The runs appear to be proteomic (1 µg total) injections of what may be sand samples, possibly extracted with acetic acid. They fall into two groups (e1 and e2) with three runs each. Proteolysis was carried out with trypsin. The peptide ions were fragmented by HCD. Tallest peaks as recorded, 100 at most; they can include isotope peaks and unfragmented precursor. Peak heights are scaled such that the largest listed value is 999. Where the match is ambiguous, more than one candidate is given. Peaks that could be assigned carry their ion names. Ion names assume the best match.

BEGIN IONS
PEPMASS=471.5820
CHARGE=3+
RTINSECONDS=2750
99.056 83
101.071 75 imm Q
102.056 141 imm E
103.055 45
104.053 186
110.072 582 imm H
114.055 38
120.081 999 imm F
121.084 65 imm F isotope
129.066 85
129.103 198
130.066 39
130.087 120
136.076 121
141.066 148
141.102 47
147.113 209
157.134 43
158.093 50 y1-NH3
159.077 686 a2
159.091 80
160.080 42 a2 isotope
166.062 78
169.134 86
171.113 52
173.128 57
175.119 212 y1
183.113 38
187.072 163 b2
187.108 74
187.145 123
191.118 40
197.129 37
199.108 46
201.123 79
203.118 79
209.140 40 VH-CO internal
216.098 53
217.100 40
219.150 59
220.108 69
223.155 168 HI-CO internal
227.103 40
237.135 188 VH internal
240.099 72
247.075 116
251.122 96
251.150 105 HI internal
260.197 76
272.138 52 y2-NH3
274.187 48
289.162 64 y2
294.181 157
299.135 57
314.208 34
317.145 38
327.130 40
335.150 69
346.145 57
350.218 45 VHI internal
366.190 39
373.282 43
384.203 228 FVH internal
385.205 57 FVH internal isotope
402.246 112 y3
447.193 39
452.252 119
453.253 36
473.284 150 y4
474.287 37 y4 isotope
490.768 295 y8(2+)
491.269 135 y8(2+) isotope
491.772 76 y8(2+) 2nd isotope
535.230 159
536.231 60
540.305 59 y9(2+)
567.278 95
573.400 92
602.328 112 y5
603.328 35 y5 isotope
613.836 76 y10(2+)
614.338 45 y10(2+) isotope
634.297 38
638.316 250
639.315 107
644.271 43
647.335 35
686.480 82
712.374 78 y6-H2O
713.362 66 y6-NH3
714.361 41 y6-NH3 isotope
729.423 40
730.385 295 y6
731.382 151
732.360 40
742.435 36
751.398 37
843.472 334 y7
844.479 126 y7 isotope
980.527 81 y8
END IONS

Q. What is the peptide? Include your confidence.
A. DAFVHIQEALNR
Match probability: 99%
Also possible: none close